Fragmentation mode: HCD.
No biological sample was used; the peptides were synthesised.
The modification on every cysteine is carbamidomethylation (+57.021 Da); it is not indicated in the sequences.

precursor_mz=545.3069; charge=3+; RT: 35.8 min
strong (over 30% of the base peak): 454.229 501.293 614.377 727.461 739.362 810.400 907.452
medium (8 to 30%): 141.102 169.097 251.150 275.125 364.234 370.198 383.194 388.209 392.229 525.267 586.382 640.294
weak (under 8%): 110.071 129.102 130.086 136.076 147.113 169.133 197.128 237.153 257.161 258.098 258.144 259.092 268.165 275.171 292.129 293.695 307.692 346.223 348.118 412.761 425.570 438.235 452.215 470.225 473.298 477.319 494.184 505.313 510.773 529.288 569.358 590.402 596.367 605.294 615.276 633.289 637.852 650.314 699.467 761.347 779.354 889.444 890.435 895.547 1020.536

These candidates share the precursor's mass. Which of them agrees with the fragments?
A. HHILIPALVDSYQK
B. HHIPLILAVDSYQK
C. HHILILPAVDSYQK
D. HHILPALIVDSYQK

C, namely HHILILPAVDSYQK.

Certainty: 0.99
Peak identities: 110.071 immonium H; 129.102 y1-H2O; 130.086 y1-NH3; 136.076 immonium Y; 141.102 int. PA-CO; 147.113 y1; 169.097 int. PA; 251.150 b4++; 257.161 y2-H2O; 258.144 y2-NH3; 268.165 int. PAV; 275.125 b2; 275.171 y2; 292.129 int. YQ; 307.692 b5++; 364.234 b6++; 370.198 b3-H2O; 383.194 int. PAVD; 388.209 b3; 412.761 b7++; 438.235 y3; 454.229 y8++; 470.225 int. PAVDS; 473.298 a4; 477.319 int. HILI; 501.293 b4; 510.773 y9++; 525.267 y4; 586.382 a5; 596.367 b5-H2O; 614.377 b5; 633.289 int. PAVDSY; 640.294 y5; 699.467 a6; 727.461 b6; 739.362 y6; 810.400 y7; 889.444 y8-H2O; 895.547 b8; 907.452 y8; 1020.536 y9